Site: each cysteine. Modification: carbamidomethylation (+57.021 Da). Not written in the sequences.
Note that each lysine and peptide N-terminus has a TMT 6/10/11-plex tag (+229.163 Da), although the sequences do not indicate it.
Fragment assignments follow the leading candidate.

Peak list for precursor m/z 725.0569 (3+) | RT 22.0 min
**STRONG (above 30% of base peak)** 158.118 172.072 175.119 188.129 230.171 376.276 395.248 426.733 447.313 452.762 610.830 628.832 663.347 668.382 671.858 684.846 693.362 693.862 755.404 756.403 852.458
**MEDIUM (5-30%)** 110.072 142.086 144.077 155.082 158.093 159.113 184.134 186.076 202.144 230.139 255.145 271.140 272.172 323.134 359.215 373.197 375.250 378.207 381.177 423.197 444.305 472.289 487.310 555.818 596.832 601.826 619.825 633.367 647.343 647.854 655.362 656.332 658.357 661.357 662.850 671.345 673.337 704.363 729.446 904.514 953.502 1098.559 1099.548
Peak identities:
  175.119 y(1)
  272.172 y(2)
  472.289 y(4)
  658.357 y(6)
  755.404 y(7)
  378.207 y(7) 2+
  852.458 y(8)
  426.733 y(8) 2+
  953.502 y(9)
  395.248 b(3) 2+
  904.514 b(4)
  452.762 b(4) 2+
  610.830 b(7) 2+
  661.357 b(8) 2+
  158.093 y(1)-NH3
  255.145 y(2)-NH3
  601.826 b(7)-H2O 2+
  381.177 internal PPGE
  230.171 intact tag
Assignment: KSN[Deamidated]DTSQTPPGETVPR
Confidence: very high
Mods: deamidation on N3; Molecular formula: C86[13C]8H155N23[15N]2O33; Calculated monoisotopic mass: 2172.1428 Da; Cleavages seen: 9 of 15; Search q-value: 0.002; Organism: Mus musculus

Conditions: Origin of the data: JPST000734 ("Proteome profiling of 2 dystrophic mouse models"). Biological source: Mus musculus. Sample conditions: strain: C57BL/6 background; material: tibialis anterior muscle; health: mixed: healthy and Duchenne muscular dystrophy models; time: 80 weeks of age; multiplexed genotypes: wild type, mdx, mdx52 (3 mice each); fraction: IEF fraction 44. The proteins were cleaved with trypsin. Acquired on Q Exactive with HCD.